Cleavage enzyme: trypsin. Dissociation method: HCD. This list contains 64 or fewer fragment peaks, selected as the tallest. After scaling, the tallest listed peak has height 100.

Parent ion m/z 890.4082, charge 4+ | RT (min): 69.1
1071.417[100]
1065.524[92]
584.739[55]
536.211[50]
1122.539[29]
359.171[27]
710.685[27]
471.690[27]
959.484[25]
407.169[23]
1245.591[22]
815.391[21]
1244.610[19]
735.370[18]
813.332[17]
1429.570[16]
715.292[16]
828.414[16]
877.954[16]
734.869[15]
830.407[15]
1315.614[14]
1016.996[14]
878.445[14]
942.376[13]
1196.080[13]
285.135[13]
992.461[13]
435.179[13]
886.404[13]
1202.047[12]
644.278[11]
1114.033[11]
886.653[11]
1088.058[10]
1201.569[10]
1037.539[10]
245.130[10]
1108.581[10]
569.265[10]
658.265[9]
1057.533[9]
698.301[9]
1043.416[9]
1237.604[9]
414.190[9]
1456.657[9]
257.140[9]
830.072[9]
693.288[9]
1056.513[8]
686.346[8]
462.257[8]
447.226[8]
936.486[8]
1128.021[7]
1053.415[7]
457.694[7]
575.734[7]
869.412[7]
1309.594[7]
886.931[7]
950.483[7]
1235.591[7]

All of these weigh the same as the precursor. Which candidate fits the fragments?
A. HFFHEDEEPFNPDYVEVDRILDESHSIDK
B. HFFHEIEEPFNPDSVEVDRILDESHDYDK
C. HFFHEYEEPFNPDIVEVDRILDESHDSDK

Answer: A, HFFHEDEEPFNPDYVEVDRILDESHSIDK.

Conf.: confident, 99%
Annotation:
245.130 internal-PF
257.140 a2
285.135 b2
359.171 internal-PFN
407.169 b6²⁺
414.190 b3-H2O
462.257 y4
471.690 b7²⁺
536.211 b8²⁺
569.265 b4
575.734 b9-H2O²⁺
584.739 b9²⁺
658.265 b10²⁺
686.346 y6
698.301 b5
710.685 y18³⁺
715.292 b11²⁺
813.332 b6
815.391 y7
828.414 y14²⁺
830.072 y21³⁺
830.407 y21³⁺ 13C
877.954 y15²⁺
942.376 b7
950.483 y16-H2O²⁺
959.484 y16²⁺
1016.996 y17²⁺
1043.416 a8
1053.415 b8-H2O
1056.513 y18-H2O²⁺
1065.524 y18²⁺
1071.417 b8
1114.033 y19-NH3²⁺
1122.539 y19²⁺
1196.080 y20²⁺
1235.591 y21-H2O²⁺
1244.610 y21²⁺
1429.570 b11